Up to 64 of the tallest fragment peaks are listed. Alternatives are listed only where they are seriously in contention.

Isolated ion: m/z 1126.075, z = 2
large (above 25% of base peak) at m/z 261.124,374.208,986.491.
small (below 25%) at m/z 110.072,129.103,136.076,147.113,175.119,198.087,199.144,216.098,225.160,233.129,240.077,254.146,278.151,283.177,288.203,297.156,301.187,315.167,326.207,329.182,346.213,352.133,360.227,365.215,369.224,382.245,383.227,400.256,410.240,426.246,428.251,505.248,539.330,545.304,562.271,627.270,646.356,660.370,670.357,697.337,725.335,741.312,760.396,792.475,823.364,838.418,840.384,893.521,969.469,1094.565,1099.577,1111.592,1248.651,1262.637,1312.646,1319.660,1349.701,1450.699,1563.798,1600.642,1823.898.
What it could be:
1. VGTGLPYIMGYIPENTGQNVK (0.99)
Molecular formula: C101H159N25O31S
Theoretical neutral mass: 2250.1355 Da
Explained intensity: 53%
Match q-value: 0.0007
Taxon: Spodoptera frugiperda
Neutral mass: 2250.135 Da
Assigned peaks:
  147.113 y1
  360.227 y3
  545.304 y5
  646.356 y6
  760.396 y7
  986.491 y9
  1099.577 y10
  1262.637 y11
  1319.660 y12
  1450.699 y13
  1563.798 y14
  1823.898 y16
  315.167 b4
  428.251 b5
  969.469 y9-NH3
  297.156 b4-H2O
  410.240 b5-H2O
  670.357 b7-H2O
  129.103 a2
  400.256 a5
  198.087 int(GTG-H2O)
  216.098 int(GTG)
  329.182 int(GTGL)
  352.133 int(MGY)
  374.208 int(LPY)
  505.248 int(PYIM)
  562.271 int(PYIMG)
  627.270 int(PENTGQ)
  725.335 int(PYIMGY)
  136.076 immonium Y

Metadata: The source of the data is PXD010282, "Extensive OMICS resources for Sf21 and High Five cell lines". The study covers Spodoptera frugiperda and Trichoplusia ni. Enzyme used for proteolysis: trypsin. The software merged each recognised isotope cluster into one peak at charge 1.